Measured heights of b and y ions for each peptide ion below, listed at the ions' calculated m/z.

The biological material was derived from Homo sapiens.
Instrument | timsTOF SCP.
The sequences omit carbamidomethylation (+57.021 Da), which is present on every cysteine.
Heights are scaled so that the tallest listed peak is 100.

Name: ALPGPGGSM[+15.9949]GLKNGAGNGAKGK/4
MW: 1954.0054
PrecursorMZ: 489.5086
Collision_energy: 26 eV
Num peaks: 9
493.277 22 b6
541.787 100 b12(2+)
550.298 65 b7
627.319 41 b14(2+)
702.389 17 y8
703.364 64 y15(2+)
759.411 42 y9
760.386 50 y17(2+)
1082.566 53 b12

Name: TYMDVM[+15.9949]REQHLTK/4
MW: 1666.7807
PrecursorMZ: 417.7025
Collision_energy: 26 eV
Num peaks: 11
248.160 14 y2
361.245 65 y3
396.159 75 b3
456.257 55 y7(2+)
498.303 44 y4
529.774 87 y8(2+)
579.308 100 y9(2+)
636.822 69 y10(2+)
702.342 98 y11(2+)
911.506 73 y7
913.391 31 b7

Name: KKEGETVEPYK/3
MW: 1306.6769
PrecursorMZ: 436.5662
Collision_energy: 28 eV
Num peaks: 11
257.197 68 b2
310.176 73 y2
386.240 32 b3
407.229 29 y3
451.235 100 b8(2+)
536.271 68 y4
572.304 46 b5
635.340 34 y5
673.352 68 b6
736.388 29 y6
772.420 55 b7

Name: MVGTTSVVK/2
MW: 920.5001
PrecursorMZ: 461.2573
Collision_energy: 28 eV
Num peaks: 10
246.181 24 y2
288.138 30 b3
345.250 20 y3
432.282 31 y4
533.329 10 y5
577.265 25 b6
634.377 18 y6
676.333 22 b7
691.398 100 y7
790.467 41 y8

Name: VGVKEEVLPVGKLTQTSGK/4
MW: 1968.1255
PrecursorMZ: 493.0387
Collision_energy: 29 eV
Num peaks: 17
291.166 44 y3
384.261 67 b4
392.214 31 y4
460.264 83 y9(2+)
509.798 100 y10(2+)
513.303 54 b5
520.273 82 y5
558.325 62 y11(2+)
621.320 18 y6
642.346 21 b6
664.401 7 y13(2+)
734.404 33 y7
741.414 75 b7
862.499 39 y8
919.521 71 y9
1018.589 38 y10
1115.642 37 y11

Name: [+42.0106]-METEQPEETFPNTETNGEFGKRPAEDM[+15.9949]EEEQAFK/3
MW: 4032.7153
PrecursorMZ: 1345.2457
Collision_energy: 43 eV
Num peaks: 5
404.149 100 b3
493.277 43 y4
533.191 63 b4
661.250 54 b5
1346.595 85 b23(2+)

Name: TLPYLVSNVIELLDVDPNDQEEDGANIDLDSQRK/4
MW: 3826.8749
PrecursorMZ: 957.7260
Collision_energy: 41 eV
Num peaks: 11
475.255 47 b4
518.305 19 y4
687.408 65 b6
730.852 79 y13(2+)
888.483 43 b8
1022.464 62 y18(2+)
1079.978 100 y19(2+)
1088.569 65 y9
1187.026 84 y21(2+)
1216.628 35 y11
1243.568 44 y22(2+)

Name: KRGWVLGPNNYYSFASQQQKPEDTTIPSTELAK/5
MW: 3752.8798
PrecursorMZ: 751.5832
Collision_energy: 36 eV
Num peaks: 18
218.150 30 y2
331.234 20 y3
373.208 100 y7(2+)
561.324 32 y5
561.812 32 b10(2+)
627.373 26 b5
643.344 22 b11(2+)
648.356 13 y6
724.875 36 b12(2+)
740.457 23 b6
745.409 27 y7
768.391 21 b13(2+)
841.926 34 b14(2+)
858.493 22 y8
877.444 36 b15(2+)
959.541 25 y9
1001.010 31 y18(2+)
1177.095 32 b20(2+)

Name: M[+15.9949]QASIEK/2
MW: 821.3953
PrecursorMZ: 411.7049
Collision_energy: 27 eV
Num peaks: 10
276.101 36 b2
276.155 38 y2
347.138 40 b3
389.239 63 y3
434.170 20 b4
476.271 82 y4
547.254 26 b5
547.309 100 y5
675.367 32 y6
676.297 12 b6